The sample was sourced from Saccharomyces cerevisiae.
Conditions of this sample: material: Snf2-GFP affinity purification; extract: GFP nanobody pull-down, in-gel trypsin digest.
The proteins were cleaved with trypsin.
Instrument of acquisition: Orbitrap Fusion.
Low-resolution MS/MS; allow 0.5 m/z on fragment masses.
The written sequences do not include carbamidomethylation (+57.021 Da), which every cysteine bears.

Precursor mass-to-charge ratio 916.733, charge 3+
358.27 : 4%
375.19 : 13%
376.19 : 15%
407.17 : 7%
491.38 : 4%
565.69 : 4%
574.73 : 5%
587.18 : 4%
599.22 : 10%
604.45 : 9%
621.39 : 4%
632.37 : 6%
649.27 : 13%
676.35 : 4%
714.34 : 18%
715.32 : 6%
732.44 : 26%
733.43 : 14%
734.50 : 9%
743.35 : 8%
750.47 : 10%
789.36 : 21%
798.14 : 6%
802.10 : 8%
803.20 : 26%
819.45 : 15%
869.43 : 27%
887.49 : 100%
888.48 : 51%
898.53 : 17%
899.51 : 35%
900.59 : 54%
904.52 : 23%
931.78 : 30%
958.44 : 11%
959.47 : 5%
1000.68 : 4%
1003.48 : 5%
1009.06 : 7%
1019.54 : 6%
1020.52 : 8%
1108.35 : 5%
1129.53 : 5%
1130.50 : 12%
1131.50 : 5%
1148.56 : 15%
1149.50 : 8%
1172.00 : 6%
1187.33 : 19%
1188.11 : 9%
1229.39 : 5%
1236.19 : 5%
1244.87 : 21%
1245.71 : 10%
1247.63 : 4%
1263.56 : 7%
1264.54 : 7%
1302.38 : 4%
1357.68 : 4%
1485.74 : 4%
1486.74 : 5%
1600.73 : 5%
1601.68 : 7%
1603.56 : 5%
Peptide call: KYDEITHPPSTTDDEN(+0.98)GDKNDNGGK
Assignment confidence: high
PTMs: deamidation on N16
Elemental formula: C112H170N32O49
Explained intensity: 53%
Bond coverage: 12 of 24
From protein: SWI/SNF complex subunit SWI3 (SWI3, P32591)
Protein positions: 463-487
Protein's organism: Saccharomyces cerevisiae
Observed mass: 2747.177 Da
Residues whose order the peaks leave open: K1-D3, E4-I5, P8-D13, G17-D18, N20-D21, G23-K25
Assigned peaks: y_4 = 375.19; y_6 = 604.45; y_7 = 732.44; y_9 = 904.52; y_10 = 1019.54; y_11 = 1148.56; y_11++ = 574.73; y_12 = 1263.56; y_18++ = 931.78; b_3 = 407.17; b_5 = 649.27; b_6 = 750.47; b_7 = 887.49; b_13 = 1485.74; b_13++ = 743.35; b_14 = 1600.73; b_18++ = 1009.06; b_21++ = 1187.33; b_22++ = 1244.87; y_4-NH3 = 358.27; y_7-H2O = 714.34; b_7-H2O = 869.43; y_7-H2O iso1 = 715.32; b_7 iso1 = 888.48; y_11 iso1 = 1149.50